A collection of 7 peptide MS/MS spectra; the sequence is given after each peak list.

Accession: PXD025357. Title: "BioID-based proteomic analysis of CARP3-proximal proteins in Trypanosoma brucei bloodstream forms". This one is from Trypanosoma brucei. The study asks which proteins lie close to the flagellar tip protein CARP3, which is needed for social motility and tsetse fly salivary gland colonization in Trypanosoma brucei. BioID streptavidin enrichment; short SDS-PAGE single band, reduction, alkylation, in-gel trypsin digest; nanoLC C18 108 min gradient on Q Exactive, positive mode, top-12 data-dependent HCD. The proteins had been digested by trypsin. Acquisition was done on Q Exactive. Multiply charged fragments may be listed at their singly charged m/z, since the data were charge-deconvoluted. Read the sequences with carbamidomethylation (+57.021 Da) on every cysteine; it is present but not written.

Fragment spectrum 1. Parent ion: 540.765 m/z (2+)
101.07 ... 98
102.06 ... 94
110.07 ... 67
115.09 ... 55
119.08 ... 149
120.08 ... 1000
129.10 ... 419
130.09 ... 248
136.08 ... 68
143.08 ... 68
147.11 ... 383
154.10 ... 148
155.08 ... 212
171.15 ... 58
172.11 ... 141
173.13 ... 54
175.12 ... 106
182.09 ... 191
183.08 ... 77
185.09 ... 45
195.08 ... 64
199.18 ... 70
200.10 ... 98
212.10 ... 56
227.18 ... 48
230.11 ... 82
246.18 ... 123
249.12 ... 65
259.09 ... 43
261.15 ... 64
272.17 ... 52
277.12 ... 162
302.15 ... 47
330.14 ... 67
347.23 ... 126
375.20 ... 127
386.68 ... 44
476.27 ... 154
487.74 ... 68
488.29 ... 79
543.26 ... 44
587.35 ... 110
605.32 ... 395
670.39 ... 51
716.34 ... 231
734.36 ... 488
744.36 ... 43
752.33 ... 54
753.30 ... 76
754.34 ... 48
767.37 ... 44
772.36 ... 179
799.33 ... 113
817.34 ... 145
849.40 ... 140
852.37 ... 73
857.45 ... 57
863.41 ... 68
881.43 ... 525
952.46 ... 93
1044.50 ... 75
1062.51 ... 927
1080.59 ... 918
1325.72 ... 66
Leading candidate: QAFEEETVK
Estimated probability: 0.99
Elemental formula: C47H73N11O18
Explained intensity: 53%
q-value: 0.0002
Source protein: Trichohyalin-plectin-homology domain-containing protein (Tb11.01.2800, Q383H7)
Taxon: Trypanosoma brucei
Explained peaks:
147.11 → y1 +K
246.18 → y2 +V
347.23 → y3 +T
476.27 → y4 +E
605.32 → y5 +E
734.36 → y6 +E
881.43 → y7 +F
952.46 → y8 +A
200.10 → b2 +QA
129.10 → y1-H2O
130.09 → y1-NH3
716.34 → y6-H2O
863.41 → y7-H2O
182.09 → b2-H2O
183.08 → b2-NH3
330.14 → b3-NH3
817.34 → b7-H2O
101.07 → a1
172.11 → a2
249.12 → internal-FE-CO
259.09 → internal-EE
277.12 → internal-FE
102.06 → imm E
120.08 → imm F

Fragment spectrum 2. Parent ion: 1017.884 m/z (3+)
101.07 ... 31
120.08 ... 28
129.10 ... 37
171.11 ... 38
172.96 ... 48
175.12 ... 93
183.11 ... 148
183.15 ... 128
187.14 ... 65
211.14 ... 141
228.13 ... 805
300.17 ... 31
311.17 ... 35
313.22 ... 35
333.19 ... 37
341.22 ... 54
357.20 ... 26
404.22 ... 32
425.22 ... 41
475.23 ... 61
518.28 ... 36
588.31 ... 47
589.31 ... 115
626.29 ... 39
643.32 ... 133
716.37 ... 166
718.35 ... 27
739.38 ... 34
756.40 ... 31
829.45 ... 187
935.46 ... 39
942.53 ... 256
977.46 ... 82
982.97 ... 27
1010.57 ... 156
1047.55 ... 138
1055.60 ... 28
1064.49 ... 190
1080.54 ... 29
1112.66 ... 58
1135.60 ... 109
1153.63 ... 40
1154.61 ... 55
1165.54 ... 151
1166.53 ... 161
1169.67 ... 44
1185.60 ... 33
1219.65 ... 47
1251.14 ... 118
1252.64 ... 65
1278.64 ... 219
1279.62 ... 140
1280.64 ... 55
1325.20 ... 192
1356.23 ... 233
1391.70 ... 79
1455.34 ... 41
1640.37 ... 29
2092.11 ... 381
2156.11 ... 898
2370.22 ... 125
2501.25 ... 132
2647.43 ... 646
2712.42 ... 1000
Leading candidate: GAVLPIMTIPWARPDM[+15.9949]YLPLGFPPQVR
Estimated probability: 0.90
Elemental formula: C144H223N35O34S2
Explained intensity: 36%
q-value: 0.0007
Source protein: Calpain, putative cysteine peptidase, Clan CA, family C2, putative (TB927.1.2120, Q4GZ09)
Taxon: Trypanosoma brucei
Explained peaks:
175.12 → y1 +R
1010.57 → y9
2156.11 → y18
2370.22 → y20 +TI
1185.60 → y20^2
2501.25 → y21 +M
1251.14 → y21^2
1356.23 → y23^2 +PI
228.13 → b3 +GAV
341.22 → b4 +L
2092.11 → y18-CH4SO
1219.65 → b22-H2O^2
101.07 → a2
313.22 → a4
120.08 → imm F

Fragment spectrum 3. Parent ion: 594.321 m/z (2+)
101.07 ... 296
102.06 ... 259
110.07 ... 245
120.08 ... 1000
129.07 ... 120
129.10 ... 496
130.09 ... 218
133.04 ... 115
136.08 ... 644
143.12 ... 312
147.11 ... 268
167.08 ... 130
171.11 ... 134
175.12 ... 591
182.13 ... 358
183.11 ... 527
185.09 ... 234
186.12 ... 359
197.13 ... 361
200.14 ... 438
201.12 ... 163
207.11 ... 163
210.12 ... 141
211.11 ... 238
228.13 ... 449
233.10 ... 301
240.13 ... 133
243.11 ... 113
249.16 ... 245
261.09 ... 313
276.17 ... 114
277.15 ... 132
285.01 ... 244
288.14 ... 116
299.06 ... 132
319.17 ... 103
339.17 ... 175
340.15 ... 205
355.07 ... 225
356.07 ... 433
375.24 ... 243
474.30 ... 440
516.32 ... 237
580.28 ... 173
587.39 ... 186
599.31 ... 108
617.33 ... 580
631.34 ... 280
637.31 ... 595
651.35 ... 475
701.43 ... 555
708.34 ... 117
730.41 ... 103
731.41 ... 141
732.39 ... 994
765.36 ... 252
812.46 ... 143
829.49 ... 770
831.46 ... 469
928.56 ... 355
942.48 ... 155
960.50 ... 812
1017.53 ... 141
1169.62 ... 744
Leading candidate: QVEVTDEVLR
Estimated probability: 0.90
Elemental formula: C50H86N14O19
Explained intensity: 27%
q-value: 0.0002
Source protein: 40S ribosomal protein S6 (Tb10.100.0080, Q38CL9)
Taxon: Trypanosoma brucei
Explained peaks:
175.12 → y1 +R
516.32 → y4 +EVL
631.34 → y5 +D
732.39 → y6 +T
831.46 → y7 +V
960.50 → y8 +E
228.13 → b2 +QV
210.12 → b2-H2O
211.11 → b2-NH3
339.17 → b3-H2O
340.15 → b3-NH3
101.07 → a1
200.14 → a2
102.06 → imm E

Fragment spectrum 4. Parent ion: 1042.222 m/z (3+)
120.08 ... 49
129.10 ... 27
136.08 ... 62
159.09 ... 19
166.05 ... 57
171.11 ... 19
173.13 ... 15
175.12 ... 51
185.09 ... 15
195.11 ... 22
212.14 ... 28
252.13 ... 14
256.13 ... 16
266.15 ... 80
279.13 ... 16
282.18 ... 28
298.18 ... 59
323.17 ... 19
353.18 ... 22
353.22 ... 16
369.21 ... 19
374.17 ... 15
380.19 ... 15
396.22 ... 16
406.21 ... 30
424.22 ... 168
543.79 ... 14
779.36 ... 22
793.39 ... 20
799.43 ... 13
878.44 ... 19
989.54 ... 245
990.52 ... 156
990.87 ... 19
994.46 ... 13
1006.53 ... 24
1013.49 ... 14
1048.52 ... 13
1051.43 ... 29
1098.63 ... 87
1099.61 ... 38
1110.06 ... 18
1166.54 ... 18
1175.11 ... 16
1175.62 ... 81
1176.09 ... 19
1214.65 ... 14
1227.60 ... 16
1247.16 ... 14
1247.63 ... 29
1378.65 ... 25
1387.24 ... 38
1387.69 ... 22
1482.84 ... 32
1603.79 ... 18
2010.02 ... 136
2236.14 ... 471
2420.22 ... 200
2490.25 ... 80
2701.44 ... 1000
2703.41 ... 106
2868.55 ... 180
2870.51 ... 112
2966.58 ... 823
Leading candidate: TGPPAPLAALPEPWEDRLDAPIAVSNTLGR
Estimated probability: 0.90
Elemental formula: C140H222N38O43
Explained intensity: 65%
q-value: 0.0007
Source protein: MIF4G domain-containing protein (Tb09.160.3980, Q38F09)
Taxon: Trypanosoma brucei
Explained peaks:
175.12 → y1 +R
1098.63 → y11
1482.84 → y14 +RLD
799.43 → y15^2 +D
2010.02 → y18 +PWE
2236.14 → y20 +PE
1175.11 → y21^2 +L
2420.22 → y22 +A
2701.44 → y25 +PLA
2966.58 → y28 +PPA
256.13 → b3 +TGP
353.18 → b4 +P
424.22 → b5 +A
1110.06 → y20-NH3^2
406.21 → b5-H2O
396.22 → a5
171.11 → internal-AV
195.11 → internal-PP
252.13 → internal-GPP
266.15 → internal-PPA
282.18 → internal-APL
323.17 → internal-GPPA
353.22 → internal-APLA
159.09 → imm W

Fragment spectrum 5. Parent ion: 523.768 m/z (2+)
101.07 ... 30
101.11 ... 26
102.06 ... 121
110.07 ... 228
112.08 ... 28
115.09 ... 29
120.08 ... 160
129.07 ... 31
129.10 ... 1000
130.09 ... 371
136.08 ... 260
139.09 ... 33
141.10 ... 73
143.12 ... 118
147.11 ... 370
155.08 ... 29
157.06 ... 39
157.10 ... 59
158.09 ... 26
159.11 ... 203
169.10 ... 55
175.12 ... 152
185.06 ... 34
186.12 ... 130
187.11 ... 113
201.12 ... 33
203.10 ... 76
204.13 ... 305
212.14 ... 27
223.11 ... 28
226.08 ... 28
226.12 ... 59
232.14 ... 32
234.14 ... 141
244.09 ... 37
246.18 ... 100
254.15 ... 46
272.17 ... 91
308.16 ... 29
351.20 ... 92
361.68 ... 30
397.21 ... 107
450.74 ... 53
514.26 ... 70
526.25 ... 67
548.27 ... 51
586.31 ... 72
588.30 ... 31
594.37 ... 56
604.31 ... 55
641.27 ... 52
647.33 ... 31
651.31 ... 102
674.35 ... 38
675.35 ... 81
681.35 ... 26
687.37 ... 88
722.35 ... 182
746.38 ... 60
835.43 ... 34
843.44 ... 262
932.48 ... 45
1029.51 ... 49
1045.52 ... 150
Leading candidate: NPLAHMHAR
Estimated probability: 0.90
Elemental formula: C44H71N17O11S
Explained intensity: 14%
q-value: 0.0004
Source protein: propanoyl-CoA C-acyltransferase (Tb08.26A17.500, Q57XD5)
Taxon: Trypanosoma brucei
Explained peaks:
175.12 → y1 +R
514.26 → y4 +MHA
651.31 → y5 +H
722.35 → y6 +A
361.68 → y6^2
835.43 → y7 +L
932.48 → y8 +P
158.09 → y1-NH3
308.16 → b3-NH3
110.07 → imm H

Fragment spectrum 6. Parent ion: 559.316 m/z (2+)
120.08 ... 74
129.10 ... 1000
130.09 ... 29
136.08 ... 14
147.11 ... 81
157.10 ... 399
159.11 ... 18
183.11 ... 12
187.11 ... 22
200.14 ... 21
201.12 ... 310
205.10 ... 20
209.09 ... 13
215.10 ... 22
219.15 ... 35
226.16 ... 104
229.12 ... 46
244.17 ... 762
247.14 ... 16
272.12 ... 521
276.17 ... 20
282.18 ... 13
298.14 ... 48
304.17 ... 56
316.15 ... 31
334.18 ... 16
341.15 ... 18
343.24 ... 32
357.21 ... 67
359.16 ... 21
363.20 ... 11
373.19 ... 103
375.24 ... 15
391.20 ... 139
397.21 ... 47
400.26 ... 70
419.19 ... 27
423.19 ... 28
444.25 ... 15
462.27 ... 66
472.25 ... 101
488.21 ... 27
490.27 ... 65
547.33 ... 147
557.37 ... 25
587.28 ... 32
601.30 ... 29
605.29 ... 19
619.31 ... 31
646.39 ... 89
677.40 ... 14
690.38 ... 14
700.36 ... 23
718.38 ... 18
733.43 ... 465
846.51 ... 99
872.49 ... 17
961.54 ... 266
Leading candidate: GVDISVFGVPK
Estimated probability: 0.99
Elemental formula: C52H84N12O15
Explained intensity: 85%
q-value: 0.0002
Source protein: ATP-dependent 6-phosphofructokinase (pfk, O15648)
Taxon: Trypanosoma brucei
Explained peaks:
147.11 → y1 +K
244.17 → y2 +P
343.24 → y3 +V
400.26 → y4 +G
547.33 → y5 +F
646.39 → y6 +V
733.43 → y7 +S
846.51 → y8 +I
961.54 → y9 +D
157.10 → b2 +GV
272.12 → b3 +D
718.38 → b7
130.09 → y1-NH3
226.16 → y2-H2O
700.36 → b7-H2O
129.10 → a2
690.38 → a7
159.11 → internal-SV-CO
183.11 → internal-IS-H2O
187.11 → internal-SV
201.12 → internal-IS
205.10 → internal-FG
215.10 → internal-VD
219.15 → internal-VF-CO
229.12 → internal-DI
247.14 → internal-VF
298.14 → internal-DIS-H2O
304.17 → internal-VFG
316.15 → internal-DIS
334.18 → internal-SVF
391.20 → internal-SVFG
120.08 → imm F

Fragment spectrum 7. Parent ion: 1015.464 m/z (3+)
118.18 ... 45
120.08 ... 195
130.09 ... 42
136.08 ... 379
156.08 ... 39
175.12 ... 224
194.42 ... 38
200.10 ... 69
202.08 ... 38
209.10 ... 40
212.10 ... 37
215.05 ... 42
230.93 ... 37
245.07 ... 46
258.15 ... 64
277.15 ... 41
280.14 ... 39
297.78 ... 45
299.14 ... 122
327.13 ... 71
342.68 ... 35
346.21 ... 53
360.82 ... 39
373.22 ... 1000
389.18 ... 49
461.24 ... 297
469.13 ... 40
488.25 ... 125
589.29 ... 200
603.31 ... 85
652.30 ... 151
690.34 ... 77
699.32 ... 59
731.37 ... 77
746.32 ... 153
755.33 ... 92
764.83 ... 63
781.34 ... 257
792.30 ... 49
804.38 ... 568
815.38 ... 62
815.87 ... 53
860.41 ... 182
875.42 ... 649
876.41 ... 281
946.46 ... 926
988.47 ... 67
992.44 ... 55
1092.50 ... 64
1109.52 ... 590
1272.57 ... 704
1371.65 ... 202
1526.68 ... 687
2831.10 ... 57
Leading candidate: AHADTGVESSGTGLNEFVYYAANTTDPTR
Estimated probability: 0.99
Elemental formula: C130H194N36O49
Explained intensity: 78%
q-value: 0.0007
Source protein: Flagellar radial spoke protein-like, putative (Tb03.28C22.890, Q57WA5)
Taxon: Trypanosoma brucei
Explained peaks:
175.12 → y1 +R
373.22 → y3 +PT
488.25 → y4 +D
589.29 → y5 +T
690.34 → y6 +T
804.38 → y7 +N
875.42 → y8 +A
946.46 → y9 +A
1109.52 → y10 +Y
1272.57 → y11 +Y
1371.65 → y12 +V
209.10 → b2 +AH
280.14 → b3 +A
652.30 → b7
781.34 → b8 +E
699.32 → b15^2
1526.68 → b16 +E
1092.50 → y10-NH3
815.38 → y14-H2O^2
815.87 → y14-NH3^2
755.33 → b16-NH3^2
258.15 → internal-TGV
299.14 → internal-YY-CO
327.13 → internal-YY
120.08 → imm F
136.08 → imm Y